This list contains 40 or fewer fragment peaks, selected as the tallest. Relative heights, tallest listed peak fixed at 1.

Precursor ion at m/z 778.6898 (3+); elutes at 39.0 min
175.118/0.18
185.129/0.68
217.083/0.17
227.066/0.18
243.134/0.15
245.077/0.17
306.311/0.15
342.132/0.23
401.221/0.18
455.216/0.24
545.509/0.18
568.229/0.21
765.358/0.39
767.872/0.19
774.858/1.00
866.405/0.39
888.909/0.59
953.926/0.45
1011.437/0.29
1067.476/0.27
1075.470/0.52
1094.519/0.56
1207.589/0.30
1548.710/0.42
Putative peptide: AIEDEGGNPDEIEVTSEC(cam)NKK
Reliability: strong, 90%
Mods: carbamidomethylation on C18
Mass error: +6.3 ppm
Intensity explained: 74%
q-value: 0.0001
Taxon: Mus musculus
Observed mass: 2333.048 Da
Labelled peaks: 185.129 [b2], 217.083 [internal SE], 227.066 [internal ED-H2O], 243.134 [internal IE], 245.077 [internal ED], 342.132 [internal PDE], 455.216 [internal PDEI], 765.358 [y6], 774.858 [y13++], 866.405 [y7], 888.909 [y16++], 1075.470 [y19++], 1094.519 [y9], 1207.589 [y10], 1548.710 [y13]

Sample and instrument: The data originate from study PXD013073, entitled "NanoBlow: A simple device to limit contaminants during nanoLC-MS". The sample originates from Mus musculus. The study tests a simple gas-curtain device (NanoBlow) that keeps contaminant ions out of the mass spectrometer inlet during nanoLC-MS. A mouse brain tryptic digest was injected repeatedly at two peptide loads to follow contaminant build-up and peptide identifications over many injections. Sample conditions: material: brain tryptic digest; dose: 100 ng peptide injected. Cleavage enzyme: trypsin. Instrument used: Q Exactive. Fragmentation used: HCD.